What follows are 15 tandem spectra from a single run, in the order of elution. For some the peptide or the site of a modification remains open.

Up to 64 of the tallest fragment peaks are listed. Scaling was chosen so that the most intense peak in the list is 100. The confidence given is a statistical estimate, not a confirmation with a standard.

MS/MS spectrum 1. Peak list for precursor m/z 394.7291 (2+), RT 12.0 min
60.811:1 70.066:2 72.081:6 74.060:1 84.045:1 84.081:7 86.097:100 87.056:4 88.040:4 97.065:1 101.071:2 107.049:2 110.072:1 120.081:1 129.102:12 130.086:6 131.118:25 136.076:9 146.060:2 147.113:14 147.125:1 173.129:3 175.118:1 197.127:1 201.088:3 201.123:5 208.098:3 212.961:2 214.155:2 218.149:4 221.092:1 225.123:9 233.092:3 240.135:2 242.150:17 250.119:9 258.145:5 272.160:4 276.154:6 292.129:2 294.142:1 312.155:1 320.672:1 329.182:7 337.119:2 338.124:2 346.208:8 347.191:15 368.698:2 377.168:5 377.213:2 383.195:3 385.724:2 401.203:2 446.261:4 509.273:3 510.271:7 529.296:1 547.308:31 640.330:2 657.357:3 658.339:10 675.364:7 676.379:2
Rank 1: LQTVAEK (95%)
Mods: none | Explained intensity: 70% | Backbone bonds with an ion: 6 of 6 | Species: Bos taurus
Annotation:
V immonium: 72.081
T immonium: 74.060
E-H2O immonium: 84.045
K-NH3 immonium: 84.081
L/I immonium: 86.097
Q immonium: 101.071
y1-H2O: 129.102
y1-NH3: 130.086
y1: 147.113
int TV-CO: 173.129
int AE: 201.088
int TV: 201.123
a2: 214.155
b2-NH3: 225.123
b2: 242.150
y2-H2O: 258.145
int TVA: 272.160
y2: 276.154
y3-H2O: 329.182
y3: 347.191
parent-H2O^2: 385.724
int TVAE: 401.203
y4: 446.261
y5-H2O: 529.296
y5: 547.308
y6-H2O: 657.357
y6-NH3: 658.339
y6: 675.364

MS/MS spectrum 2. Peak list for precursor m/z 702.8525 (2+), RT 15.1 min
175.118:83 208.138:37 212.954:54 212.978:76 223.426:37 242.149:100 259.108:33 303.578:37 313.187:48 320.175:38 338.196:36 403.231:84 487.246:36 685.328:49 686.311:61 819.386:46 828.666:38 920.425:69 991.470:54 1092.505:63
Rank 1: AAVATATGQEEASAK (90%)
Mods: none | Explained intensity: 39% | Backbone bonds with an ion: 5 of 14 | Species: Bos taurus
Annotation:
b3: 242.149
b4: 313.187
y5-H2O: 487.246
y8: 819.386
y9: 920.425
y10: 991.470
y11: 1092.505

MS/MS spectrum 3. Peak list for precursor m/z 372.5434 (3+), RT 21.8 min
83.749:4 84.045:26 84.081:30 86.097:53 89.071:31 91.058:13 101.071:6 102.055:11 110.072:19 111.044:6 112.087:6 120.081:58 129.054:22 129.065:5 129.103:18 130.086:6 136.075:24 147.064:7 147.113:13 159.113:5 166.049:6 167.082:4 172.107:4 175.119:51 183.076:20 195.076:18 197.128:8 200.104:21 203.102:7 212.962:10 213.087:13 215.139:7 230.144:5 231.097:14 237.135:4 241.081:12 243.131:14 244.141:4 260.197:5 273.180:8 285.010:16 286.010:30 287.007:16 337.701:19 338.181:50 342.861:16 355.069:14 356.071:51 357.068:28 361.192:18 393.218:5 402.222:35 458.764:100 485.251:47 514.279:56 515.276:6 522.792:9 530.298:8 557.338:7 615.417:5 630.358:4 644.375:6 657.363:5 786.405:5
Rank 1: AQIEETLRR (98%)
Mods: none | Explained intensity: 38% | Backbone bonds with an ion: 6 of 8 | Species: Bos taurus
Annotation:
E-H2O immonium: 84.045
L/I immonium: 86.097
Q immonium: 101.071
E immonium: 102.055
R-NH3 immonium: 112.087
a2: 172.107
y1: 175.119
b2-NH3: 183.076
b2: 200.104
y4^2: 273.180
y5^2: 337.701
y6-H2O^2: 393.218
y6^2: 402.222
y7^2: 458.764
y8-NH3^2: 514.279
y8^2: 522.792
y5-NH3: 657.363
y6-NH3: 786.405

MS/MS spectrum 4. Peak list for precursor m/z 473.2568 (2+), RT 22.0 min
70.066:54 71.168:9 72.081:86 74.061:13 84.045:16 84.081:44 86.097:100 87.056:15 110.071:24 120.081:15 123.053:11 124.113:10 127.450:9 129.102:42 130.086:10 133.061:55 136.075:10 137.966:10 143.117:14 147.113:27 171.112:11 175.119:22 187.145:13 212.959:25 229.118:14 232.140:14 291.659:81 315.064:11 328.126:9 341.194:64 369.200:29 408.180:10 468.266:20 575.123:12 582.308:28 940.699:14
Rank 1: unknown

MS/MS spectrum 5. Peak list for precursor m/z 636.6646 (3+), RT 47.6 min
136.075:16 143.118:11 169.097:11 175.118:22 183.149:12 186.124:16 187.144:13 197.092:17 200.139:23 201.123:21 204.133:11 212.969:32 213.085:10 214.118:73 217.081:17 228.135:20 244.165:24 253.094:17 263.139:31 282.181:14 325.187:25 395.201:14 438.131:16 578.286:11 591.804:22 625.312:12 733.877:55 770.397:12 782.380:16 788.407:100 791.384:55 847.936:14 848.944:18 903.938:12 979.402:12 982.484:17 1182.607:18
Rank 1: none found

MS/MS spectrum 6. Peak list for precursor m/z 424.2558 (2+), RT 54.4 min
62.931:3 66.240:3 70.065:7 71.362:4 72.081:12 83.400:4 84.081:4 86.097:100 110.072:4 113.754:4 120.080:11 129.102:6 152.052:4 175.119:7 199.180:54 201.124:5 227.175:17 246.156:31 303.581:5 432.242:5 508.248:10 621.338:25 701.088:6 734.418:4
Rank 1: LIIFDAR (90%)
Mods: none | Explained intensity: 78% | Backbone bonds with an ion: 5 of 6 | Species: Bos taurus
Annotation:
L/I immonium: 86.097
F immonium: 120.080
y1: 175.119
a2: 199.180
b2: 227.175
y2: 246.156
y4: 508.248
y5: 621.338
y6: 734.418

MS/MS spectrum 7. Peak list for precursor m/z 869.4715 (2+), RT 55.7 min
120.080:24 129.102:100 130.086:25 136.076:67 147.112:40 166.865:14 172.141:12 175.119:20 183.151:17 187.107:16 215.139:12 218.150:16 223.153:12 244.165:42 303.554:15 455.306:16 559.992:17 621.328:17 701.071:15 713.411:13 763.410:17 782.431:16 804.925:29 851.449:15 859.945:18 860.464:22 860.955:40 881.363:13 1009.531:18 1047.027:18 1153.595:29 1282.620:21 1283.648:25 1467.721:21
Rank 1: none found

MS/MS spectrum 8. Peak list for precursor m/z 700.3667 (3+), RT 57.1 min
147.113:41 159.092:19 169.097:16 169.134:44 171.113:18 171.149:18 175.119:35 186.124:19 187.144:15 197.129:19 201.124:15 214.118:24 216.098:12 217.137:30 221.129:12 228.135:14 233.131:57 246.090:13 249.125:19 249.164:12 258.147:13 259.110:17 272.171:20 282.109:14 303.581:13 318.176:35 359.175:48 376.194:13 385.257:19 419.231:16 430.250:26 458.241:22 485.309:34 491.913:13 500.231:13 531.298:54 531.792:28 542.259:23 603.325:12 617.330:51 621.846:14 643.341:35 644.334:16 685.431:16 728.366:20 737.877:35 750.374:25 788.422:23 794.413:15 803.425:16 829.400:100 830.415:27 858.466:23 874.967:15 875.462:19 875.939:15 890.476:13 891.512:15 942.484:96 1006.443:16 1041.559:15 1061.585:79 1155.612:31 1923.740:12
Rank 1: unassigned

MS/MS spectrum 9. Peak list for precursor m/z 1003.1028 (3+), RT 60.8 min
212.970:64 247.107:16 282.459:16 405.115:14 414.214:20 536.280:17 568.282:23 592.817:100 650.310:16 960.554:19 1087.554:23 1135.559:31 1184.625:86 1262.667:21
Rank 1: unidentified

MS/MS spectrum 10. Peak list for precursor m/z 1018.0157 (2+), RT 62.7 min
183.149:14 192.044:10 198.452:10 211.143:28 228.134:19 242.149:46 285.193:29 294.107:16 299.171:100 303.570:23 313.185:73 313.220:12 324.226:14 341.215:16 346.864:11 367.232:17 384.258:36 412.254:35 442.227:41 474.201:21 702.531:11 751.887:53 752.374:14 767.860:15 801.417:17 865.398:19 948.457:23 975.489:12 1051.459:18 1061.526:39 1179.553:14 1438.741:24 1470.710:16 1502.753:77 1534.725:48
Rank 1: no peptide assigned

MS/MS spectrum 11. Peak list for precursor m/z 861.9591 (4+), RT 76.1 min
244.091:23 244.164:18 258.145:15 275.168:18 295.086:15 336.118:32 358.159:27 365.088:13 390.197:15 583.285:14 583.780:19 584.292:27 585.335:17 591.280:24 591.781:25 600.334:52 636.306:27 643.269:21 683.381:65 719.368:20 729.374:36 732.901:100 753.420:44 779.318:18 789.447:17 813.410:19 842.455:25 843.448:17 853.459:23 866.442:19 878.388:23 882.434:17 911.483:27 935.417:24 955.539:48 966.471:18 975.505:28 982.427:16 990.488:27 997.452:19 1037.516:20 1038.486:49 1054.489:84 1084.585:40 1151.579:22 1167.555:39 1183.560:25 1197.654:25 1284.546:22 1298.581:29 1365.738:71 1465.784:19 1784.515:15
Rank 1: QAAEGILKAEEEILEDQLPMQNLKPAPVQNK (60%) or anything else (40%)
Annotation:
y5: 585.335
b7: 683.381
y13^2: 732.901
y7: 753.420
y14^2: 789.447
y15^2: 853.459
y17^2: 975.505
Likely also present: IM(+15.99)QSSSEVGYDAMLGDFVNM(+15.99)VEK, charge 3, m/z 861.38; its peaks: b7 779.318, b8 878.388, y7 882.434, b9 935.417, y9 1054.489

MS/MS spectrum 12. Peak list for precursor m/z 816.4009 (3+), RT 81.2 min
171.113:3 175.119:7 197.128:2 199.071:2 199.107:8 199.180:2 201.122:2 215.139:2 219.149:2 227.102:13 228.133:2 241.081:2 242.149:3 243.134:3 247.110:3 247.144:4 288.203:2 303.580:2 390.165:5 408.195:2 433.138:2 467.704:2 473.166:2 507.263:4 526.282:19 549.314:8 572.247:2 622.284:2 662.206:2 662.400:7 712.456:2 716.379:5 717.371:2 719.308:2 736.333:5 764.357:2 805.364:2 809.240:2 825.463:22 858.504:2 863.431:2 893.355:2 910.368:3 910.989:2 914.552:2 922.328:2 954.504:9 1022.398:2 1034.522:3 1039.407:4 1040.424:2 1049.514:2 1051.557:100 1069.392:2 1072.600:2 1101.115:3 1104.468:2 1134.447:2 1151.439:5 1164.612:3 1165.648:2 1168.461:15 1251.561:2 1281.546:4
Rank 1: no reliable match

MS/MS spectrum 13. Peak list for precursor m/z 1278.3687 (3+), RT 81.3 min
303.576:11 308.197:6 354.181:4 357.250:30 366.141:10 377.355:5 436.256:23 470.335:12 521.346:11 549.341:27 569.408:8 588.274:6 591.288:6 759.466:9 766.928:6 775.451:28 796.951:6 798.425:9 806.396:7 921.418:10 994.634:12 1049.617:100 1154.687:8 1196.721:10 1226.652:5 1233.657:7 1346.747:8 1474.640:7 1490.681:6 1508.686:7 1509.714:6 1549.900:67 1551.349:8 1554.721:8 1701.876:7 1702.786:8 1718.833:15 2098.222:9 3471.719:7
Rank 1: unassigned

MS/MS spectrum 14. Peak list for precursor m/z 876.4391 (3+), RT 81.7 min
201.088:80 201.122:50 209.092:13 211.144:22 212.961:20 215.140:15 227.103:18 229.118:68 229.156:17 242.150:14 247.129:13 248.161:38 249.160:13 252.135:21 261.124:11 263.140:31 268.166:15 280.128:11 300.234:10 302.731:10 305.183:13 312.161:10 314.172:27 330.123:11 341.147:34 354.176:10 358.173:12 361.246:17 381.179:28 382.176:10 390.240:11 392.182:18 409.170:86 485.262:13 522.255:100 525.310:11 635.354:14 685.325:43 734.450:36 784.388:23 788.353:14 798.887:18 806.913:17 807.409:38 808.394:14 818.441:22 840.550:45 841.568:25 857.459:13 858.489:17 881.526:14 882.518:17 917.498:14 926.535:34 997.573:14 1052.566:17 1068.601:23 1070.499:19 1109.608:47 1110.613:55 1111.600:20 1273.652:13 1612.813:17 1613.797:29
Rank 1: no peptide assigned

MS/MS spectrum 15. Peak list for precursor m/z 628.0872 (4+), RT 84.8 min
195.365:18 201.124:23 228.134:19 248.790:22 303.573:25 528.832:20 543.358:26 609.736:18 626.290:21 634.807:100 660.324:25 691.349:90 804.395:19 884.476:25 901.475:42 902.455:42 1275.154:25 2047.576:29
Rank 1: unknown

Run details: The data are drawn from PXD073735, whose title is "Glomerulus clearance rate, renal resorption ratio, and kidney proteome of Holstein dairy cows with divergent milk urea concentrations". The sample was obtained from Bos taurus. Conditions of this sample: strain: German Holstein; material: kidney cortex and medulla; medium: total mixed ration, 15% crude protein. Enzymatic digestion was performed using trypsin. Measured on Q Exactive HF.